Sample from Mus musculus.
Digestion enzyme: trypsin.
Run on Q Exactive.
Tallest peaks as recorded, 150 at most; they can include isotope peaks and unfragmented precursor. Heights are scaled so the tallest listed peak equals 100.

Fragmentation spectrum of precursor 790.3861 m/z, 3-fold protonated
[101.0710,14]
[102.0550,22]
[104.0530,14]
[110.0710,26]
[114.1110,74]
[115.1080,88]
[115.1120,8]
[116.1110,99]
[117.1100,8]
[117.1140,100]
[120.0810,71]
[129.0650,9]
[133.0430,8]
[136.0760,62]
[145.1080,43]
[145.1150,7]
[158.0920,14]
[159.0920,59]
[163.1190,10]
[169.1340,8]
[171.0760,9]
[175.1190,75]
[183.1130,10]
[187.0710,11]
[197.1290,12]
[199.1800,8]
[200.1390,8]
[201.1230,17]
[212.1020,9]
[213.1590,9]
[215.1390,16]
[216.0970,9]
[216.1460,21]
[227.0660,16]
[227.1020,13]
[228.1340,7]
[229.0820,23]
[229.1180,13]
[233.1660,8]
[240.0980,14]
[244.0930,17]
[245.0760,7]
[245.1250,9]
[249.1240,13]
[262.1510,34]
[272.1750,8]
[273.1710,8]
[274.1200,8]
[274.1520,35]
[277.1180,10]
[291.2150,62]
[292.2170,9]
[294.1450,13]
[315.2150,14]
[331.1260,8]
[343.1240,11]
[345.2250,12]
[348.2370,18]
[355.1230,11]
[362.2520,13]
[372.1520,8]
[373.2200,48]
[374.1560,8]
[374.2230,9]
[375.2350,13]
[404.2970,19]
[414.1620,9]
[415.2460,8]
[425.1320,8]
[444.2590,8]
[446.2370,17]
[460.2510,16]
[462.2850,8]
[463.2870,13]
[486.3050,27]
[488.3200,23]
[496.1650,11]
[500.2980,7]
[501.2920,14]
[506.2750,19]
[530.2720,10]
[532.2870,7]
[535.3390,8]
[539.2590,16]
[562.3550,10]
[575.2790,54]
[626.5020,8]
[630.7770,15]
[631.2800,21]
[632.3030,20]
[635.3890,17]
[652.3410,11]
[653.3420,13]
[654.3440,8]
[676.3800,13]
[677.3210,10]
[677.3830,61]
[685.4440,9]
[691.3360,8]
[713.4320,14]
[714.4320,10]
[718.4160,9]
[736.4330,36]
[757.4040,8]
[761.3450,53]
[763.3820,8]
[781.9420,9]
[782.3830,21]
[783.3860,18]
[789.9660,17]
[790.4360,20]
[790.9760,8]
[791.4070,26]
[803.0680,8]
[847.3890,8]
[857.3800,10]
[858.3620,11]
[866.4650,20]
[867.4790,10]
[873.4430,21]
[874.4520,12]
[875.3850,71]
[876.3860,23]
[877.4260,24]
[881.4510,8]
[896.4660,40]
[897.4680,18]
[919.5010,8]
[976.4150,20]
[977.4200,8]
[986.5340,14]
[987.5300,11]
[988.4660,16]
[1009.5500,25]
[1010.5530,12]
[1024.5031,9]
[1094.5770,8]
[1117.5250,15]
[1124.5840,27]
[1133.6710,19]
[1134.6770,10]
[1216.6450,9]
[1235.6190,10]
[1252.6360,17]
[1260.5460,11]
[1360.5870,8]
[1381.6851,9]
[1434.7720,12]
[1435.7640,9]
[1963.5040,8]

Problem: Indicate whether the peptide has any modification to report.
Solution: Yes. To report: an iTRAQ 4-plex tag on the N-terminus and carbamidomethylation on C13.

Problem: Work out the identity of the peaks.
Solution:
  175.12 y1 +R
  262.15 y2 +S
  375.24 y3 +I
  488.32 y4 +L
  635.39 y5 +F
  736.43 y6 +T
  896.47 y7 +C(cam)
  1009.55 y8 +L
  1124.58 y9 +D
  1252.64 y10 +Q
  1381.69 y11 +E
  691.34 y11 2+
  274.15 b1 +(itraq4)-E
  373.22 b2 +V
  460.25 b3 +S
  575.28 b4 +D
  632.30 b5 +G
  761.35 b6 +E
  875.39 b7 +N
  988.47 b8 +L
  1117.53 b9 +E
  1360.59 b11 +QD
  158.09 y1-NH3
  245.13 y2-NH3
  1235.62 y10-NH3
  857.38 b7-H2O
  858.36 b7-NH3
  345.23 a2
  847.39 a7
  101.07 immonium Q
  102.06 immonium E
  120.08 immonium F
  133.04 immonium C(cam)
  145.11 whole tag
  114.11 tag reporter
  115.11 tag reporter
  115.11 tag reporter
  116.11 tag reporter
  117.11 tag reporter
  117.11 tag reporter
  374.22 b2 13C
  876.39 b7 13C
  897.47 y7 13C
  1010.55 y8 13C

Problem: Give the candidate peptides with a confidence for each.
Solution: (itraq4)-EVSDGENLEQDLC(cam)TFLISR
P(correct): 0.99

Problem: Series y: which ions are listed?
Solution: y1, y2, y3, y4, y5, y6, y7, y8, y9, y10 and y11.

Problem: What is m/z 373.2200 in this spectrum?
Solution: Peak m/z 373.2200 -> b2: the first 2 residues (EV), charge 1+.

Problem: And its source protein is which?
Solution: Phosphatidylinositol 3-kinase catalytic subunit type 3 (Pik3c3, Q6PF93), residues 464 to 482.

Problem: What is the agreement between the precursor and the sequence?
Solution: The computed m/z is 790.3852; the error is therefore +1.1 ppm.